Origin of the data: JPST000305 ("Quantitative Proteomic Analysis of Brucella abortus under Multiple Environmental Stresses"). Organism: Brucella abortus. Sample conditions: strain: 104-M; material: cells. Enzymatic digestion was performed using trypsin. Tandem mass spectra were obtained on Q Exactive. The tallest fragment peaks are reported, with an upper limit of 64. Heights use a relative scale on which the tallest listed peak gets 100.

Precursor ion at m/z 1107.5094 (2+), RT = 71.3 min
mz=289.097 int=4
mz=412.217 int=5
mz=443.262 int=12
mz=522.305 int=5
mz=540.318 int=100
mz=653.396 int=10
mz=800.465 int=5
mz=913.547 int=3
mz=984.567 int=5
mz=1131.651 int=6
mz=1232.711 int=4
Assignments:
289.10: int C(+57.02)Q
443.26: y4
540.32: y5
653.40: y6
800.47: y7
913.55: y8
1131.65: y10
1232.71: y11
Putative peptide: SEAC(+57.02)QC(+57.02)DMTFALFLPPQAK, 0.90
PTMs: carbamidomethylation on C4 and carbamidomethylation on C6
Intensity explained: 91%
Backbone bonds with an ion: 7 of 18
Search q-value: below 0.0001
Source protein: S-formylglutathione hydrolase (BruAb1_0124, Q57FP4)
Residues: 21-39
Organism: Brucella abortus
Precursor neutral mass: 2213.004 Da
Order not fixed by the main ion series: S1-M8, F10-A11, P16-K19